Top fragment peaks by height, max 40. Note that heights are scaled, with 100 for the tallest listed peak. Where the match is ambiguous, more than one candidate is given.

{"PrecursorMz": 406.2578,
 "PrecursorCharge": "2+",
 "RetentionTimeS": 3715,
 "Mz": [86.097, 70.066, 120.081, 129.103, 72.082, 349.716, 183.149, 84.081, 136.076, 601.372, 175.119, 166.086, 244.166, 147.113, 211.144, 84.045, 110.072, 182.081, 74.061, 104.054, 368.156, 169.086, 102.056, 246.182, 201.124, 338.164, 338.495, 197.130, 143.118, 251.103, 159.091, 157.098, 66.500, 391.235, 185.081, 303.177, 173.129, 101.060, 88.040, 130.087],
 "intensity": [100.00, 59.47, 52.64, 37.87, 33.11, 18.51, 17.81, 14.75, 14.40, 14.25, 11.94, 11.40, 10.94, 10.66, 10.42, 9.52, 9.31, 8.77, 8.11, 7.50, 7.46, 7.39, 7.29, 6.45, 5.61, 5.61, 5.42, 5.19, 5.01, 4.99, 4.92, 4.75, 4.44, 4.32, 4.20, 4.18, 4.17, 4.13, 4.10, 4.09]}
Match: LPPLFPK (confidence 0.95)
Chemical formula: C42H66N8O8
Precursor error: +0.8 ppm
Share of listed intensity explained: 63%
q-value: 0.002
Taxon: Giardia intestinalis
Order not fixed by the main ion series: P3-L4
Peak labels: 147.113 is y1+; 244.166 is y2+; 391.235 is y3+; 601.372 is y5+; 349.716 is y6++; 211.144 is b2+; 129.103 is y1-H2O+; 130.087 is y1-NH3+; 183.149 is a2+; 70.066 is imm(P); 84.081 is imm(K-NH3); 86.097 is imm(L/I); 120.081 is imm(F)

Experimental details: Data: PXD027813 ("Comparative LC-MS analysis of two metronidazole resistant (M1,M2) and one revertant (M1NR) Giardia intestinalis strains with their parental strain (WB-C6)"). Sample source (organism): Giardia lamblia ATCC 50803. Proteomic comparison of two UV-mutagenesis-derived, in vitro selected metronidazole-resistant Giardia intestinalis lines (M1, M2) and a spontaneous sensitive revertant (M1NR) with their parental line WB-C6, to find changes underlying metronidazole resistance. Four replicates per line were grown without metronidazole; M1 was also grown with 20 µM metronidazole. Recorded for this sample: material: trophozoite cells; medium: TYI-S-33; strain: WB-C6; genotype: parental, metronidazole sensitive. Protease used: trypsin. Instrument: Q Exactive Plus (fragmentation by HCD).